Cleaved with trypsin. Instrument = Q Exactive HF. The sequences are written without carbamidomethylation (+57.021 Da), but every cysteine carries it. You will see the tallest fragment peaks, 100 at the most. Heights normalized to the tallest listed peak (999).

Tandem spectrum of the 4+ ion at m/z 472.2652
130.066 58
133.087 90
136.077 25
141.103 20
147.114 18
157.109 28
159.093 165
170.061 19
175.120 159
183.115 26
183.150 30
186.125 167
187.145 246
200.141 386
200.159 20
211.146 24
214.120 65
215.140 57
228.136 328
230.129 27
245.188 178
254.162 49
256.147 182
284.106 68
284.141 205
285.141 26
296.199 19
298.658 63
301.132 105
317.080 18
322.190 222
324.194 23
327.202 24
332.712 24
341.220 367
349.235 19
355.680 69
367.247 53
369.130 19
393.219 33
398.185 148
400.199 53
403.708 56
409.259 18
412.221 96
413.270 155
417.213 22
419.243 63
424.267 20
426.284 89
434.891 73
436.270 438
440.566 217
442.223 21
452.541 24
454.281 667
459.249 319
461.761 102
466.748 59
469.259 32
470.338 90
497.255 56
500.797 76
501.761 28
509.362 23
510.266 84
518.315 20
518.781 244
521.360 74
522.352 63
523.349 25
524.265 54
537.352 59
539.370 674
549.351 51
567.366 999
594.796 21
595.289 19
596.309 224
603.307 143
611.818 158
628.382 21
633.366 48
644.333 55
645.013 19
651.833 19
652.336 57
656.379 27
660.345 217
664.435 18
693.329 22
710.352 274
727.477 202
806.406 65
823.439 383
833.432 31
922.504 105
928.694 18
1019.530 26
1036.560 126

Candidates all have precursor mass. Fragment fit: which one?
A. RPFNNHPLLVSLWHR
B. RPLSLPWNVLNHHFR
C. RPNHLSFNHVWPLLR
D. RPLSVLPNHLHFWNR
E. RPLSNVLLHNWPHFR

RPLSLPWNVLNHHFR, choice B.

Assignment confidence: confident, 99%
Assigned peaks: y(1) at 175.120; y(2) at 322.190; y(3) at 459.249; y(3)++ at 230.129; y(4) at 596.309; y(4)++ at 298.658; y(5) at 710.352; y(5)++ at 355.680; y(6) at 823.439; y(6)++ at 412.221; y(7) at 922.504; y(7)++ at 461.761; y(8) at 1036.560; y(8)++ at 518.781; y(9)++ at 611.818; y(10)++ at 660.345; y(10)+++ at 440.566; b(2) at 254.162; b(3) at 367.247; b(4) at 454.281; b(5) at 567.366; b(6)++ at 332.712; y(1)-H2O at 157.109; y(3)-NH3 at 442.223; y(5)-NH3 at 693.329; y(6)-NH3 at 806.406; y(6)-NH3++ at 403.708; y(8)-NH3 at 1019.530; y(8)-NH3++ at 510.266; y(9)-NH3++ at 603.307; y(10)-NH3++ at 651.833; b(3)-H2O at 349.235; b(4)-H2O at 436.270; b(5)-H2O at 549.351; a(4) at 426.284; a(5) at 539.370; int. PL-CO at 183.150; int. NV-CO at 186.125; int. LN-CO at 200.141; int. PL at 211.146; int. NV at 214.120; int. LN at 228.136; int. PW-CO at 256.147; int. PW at 284.141; int. WN at 301.132; int. NVL at 327.202; int. PWN at 398.185; int. WNV at 400.199; int. PWNV at 497.255; imm. W at 159.093